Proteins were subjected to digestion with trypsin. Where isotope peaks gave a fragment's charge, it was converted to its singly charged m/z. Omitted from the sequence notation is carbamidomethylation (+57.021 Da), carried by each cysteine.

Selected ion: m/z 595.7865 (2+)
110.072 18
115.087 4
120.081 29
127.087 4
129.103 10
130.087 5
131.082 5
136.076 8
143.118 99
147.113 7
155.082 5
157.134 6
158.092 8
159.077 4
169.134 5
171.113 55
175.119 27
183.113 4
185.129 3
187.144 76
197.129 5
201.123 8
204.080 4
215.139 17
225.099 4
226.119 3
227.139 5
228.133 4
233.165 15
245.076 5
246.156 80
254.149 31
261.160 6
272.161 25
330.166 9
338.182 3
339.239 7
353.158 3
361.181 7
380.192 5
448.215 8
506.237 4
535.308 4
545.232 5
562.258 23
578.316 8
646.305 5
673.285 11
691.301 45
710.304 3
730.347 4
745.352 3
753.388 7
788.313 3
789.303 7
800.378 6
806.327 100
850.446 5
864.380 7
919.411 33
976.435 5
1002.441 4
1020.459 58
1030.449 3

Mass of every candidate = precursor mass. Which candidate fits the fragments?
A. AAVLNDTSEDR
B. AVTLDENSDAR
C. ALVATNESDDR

B. Matched b and y ions by option: 1 for A, 11 for B and 2 for C.

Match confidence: confident, 99%
Interpreted peaks:
ion	m/z
a2	143.12
y1-NH3	158.09
b2	171.11
y1	175.12
int VT-H2O	183.11
int TL-CO	187.14
int TL-H2O	197.13
int VT	201.12
int TL	215.14
int DE	245.08
y2	246.16
b3-H2O	254.15
b3	272.16
int TLD	330.17
y3	361.18
y4	448.22
y5-NH3	545.23
y5	562.26
y6-H2O	673.29
y6	691.30
y7-H2O	788.31
y7-NH3	789.30
y7	806.33
y8	919.41
y9-H2O	1002.44
y9	1020.46